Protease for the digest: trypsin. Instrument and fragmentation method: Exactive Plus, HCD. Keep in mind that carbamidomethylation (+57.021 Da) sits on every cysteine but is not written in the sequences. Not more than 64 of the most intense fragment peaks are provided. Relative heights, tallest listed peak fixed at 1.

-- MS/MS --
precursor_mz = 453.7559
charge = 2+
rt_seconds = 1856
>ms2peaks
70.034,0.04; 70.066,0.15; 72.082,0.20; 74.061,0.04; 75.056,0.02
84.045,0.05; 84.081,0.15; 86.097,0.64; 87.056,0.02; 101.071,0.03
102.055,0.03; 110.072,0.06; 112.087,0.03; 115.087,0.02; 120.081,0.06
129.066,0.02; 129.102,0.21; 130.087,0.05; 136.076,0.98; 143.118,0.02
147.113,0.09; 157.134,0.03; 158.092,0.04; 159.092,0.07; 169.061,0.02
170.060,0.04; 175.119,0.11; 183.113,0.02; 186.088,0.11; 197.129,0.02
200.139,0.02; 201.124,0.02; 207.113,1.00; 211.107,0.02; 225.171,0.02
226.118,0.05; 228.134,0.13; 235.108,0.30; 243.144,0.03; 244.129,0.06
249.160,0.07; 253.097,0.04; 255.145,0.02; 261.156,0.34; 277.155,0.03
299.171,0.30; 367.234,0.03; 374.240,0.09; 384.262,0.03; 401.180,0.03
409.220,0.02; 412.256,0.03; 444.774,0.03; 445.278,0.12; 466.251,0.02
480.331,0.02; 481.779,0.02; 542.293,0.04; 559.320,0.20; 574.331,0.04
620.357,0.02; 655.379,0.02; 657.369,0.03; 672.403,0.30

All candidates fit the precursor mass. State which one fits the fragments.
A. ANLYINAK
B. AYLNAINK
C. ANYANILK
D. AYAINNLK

B, AYLNAINK.

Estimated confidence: 99%
Labelled peaks: a2 at 207.113, Y immonium at 136.076, L/I immonium at 86.097, y2 at 261.156, b2 at 235.108, internal LNA at 299.171, y6 at 672.403, y1-H2O at 129.102, y5 at 559.320, K-NH3 immonium at 84.081, internal LN at 228.134, y4 at 445.278, internal NA at 186.088, y3 at 374.240, y1 at 147.113, internal YL-CO at 249.160, y2-NH3 at 244.129, y1-NH3 at 130.087, y5-NH3 at 542.293, internal NA-CO at 158.092, internal LNAI at 412.256, y2-H2O at 243.144, internal YL at 277.155, N immonium at 87.056, y6-NH3 at 655.379, internal LN-CO at 200.139